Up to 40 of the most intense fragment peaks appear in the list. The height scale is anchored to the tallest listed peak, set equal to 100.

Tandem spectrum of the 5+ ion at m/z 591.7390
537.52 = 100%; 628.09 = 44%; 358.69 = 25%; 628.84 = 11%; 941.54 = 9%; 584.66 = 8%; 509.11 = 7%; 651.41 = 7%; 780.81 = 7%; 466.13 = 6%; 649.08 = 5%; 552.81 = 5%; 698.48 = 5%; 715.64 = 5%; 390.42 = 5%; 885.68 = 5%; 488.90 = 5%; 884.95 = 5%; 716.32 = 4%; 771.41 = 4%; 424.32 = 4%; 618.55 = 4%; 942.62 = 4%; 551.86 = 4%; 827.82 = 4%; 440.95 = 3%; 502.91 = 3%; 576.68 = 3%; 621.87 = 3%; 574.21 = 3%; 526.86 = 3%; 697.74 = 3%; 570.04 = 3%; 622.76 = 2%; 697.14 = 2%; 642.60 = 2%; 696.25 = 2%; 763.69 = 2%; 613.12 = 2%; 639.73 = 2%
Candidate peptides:
  K[TMT6plex]EPK[TMT6plex]PEPMEEDLPENK[TMT6plex]K[TMT6plex] - 80%
  [TMT6plex]-KEPK[TMT6plex]PEPMEEDLPENK[TMT6plex]K[TMT6plex] - 15%
Protein match: Stress-induced-phosphoprotein 1 (Stip1, Q60864)
Ions assigned (first sequence): 537.52 -> y5(2+) | 698.48 -> b8(2+) | 628.09 -> b12(3+) | 941.54 -> b4 or b12(2+)

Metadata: The study's record names Homo sapiens and Mus musculus. Recorded for this sample: material: sorted blood reticulocytes; method: TMT multiplexed, SPS-MS3 with FAIMS; fraction: BPRP fraction 02. The digesting enzyme was trypsin. MS/MS fragmentation: CID. Fragment tolerance: 0.5 m/z.